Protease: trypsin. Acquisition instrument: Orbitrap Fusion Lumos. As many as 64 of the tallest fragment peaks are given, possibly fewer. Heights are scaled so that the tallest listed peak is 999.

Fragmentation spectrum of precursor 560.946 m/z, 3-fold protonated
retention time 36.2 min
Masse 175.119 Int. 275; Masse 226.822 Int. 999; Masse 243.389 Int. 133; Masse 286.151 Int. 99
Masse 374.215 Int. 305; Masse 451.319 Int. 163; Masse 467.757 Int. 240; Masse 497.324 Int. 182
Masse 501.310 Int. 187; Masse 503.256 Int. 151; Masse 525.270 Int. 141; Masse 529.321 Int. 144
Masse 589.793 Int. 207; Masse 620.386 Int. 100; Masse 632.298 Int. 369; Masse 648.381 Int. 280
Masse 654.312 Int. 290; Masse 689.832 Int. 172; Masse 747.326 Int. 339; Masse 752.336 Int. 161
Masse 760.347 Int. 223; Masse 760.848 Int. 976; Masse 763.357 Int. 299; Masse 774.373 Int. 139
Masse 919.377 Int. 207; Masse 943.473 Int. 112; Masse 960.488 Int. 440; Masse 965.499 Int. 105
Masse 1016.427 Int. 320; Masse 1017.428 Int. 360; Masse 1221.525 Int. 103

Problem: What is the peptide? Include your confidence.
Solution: [TMTpro]-RGFPGDDEEAQR
Est. probability: 99%

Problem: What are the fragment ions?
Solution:
y5	632.298
y9 isotope	1017.428
y6	747.326
y9	1016.427
y3	374.215
b9^2+	654.312
b3-NH3	648.381
y1	175.119
b6^2+	467.757
y8	919.377
b8^2+	589.793
b2-NH3	501.310
b10^2+	689.832
y4	503.256
b7^2+	525.270
y2-NH3	286.151

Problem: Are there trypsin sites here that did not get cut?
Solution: Yes, 1: after R1.

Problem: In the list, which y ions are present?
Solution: y1, y3, y4, y5, y6, y8 and y9.

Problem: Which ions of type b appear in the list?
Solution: b6, b7, b8, b9 and b10.